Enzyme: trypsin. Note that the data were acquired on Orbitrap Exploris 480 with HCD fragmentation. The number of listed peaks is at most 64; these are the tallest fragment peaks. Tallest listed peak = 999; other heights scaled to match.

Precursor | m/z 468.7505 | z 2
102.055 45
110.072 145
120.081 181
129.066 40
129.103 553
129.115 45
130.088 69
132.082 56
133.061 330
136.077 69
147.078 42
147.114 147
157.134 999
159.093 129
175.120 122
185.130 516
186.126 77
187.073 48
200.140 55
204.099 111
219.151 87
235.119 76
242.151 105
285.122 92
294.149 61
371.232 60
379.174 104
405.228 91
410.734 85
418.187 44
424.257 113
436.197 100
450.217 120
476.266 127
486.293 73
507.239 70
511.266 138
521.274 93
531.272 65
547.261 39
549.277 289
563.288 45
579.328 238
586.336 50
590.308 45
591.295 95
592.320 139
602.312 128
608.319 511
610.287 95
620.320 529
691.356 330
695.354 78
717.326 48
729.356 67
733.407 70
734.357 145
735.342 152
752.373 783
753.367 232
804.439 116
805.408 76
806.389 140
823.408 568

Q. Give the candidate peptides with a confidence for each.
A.
- LAGSPHGLAN, probability 99%

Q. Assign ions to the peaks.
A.
- y1, 133.061
- y2, 204.099
- y5, 511.266
- y6, 608.319
- y7, 695.354
- y8, 752.373
- y9, 823.408
- b2, 185.130
- b3, 242.151
- b7, 620.320
- b8, 733.407
- b9, 804.439
- y2-NH3, 187.073
- y6-NH3, 591.295
- y8-H2O, 734.357
- y8-NH3, 735.342
- y9-H2O, 805.408
- y9-NH3, 806.389
- b7-H2O, 602.312
- a2, 157.134
- a7, 592.320
- internal AG, 129.066
- internal PH, 235.119
- internal GSPH, 379.174
- internal PHGL, 405.228
- internal PHGLA, 476.266
- imm. H, 110.072

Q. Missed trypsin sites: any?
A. Zero missed sites.

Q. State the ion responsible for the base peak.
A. The m/z 157.134 peak is a2, meaning the first 2 residues (LA), charge 1+, minus CO.

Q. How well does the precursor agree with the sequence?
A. The m/z should be 468.7485 in theory, so the error is +4.2 ppm.